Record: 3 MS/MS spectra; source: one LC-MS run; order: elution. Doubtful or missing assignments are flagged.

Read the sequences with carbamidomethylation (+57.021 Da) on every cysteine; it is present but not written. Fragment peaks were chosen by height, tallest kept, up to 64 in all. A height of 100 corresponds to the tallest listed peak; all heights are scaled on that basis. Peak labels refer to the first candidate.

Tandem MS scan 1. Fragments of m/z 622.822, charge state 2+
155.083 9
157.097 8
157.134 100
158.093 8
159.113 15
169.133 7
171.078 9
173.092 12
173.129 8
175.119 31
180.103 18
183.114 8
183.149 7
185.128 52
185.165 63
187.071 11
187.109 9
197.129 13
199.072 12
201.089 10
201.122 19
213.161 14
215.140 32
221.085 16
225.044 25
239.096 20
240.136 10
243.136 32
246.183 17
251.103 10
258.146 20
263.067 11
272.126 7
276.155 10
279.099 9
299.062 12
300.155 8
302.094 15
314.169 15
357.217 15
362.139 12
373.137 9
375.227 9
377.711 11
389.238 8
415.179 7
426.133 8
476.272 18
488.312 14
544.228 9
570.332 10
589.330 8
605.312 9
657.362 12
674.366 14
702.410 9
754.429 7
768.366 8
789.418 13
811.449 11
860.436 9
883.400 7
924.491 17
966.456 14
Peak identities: none
What it could be: not identified

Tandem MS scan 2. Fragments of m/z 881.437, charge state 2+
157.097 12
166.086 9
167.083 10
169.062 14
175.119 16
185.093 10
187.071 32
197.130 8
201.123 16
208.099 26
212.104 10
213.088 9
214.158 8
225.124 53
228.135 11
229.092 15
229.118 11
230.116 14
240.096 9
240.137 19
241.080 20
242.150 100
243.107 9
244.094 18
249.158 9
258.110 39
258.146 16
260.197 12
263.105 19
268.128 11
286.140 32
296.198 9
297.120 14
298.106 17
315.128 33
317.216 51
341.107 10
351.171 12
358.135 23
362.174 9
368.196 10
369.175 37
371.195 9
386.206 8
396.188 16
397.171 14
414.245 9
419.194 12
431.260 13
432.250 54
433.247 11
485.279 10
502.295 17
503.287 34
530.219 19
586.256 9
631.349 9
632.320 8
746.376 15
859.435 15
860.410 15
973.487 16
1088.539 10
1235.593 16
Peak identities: none
What it could be: no peptide assigned

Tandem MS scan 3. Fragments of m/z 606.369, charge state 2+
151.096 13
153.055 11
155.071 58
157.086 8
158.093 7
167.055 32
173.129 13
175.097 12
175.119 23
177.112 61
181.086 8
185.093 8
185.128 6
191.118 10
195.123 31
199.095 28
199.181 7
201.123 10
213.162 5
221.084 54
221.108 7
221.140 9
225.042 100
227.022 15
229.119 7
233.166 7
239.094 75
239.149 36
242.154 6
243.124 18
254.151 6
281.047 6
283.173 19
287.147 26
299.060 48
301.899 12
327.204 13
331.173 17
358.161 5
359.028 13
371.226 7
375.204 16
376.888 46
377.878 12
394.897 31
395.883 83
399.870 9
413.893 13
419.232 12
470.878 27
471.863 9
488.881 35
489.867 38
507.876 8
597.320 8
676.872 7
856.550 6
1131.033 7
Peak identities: none
What it could be: unknown

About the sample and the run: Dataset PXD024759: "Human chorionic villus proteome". The sample was obtained from Homo sapiens. The sample: material: chorionic villus. The enzyme used for digestion was trypsin. Data acquired on Q Exactive.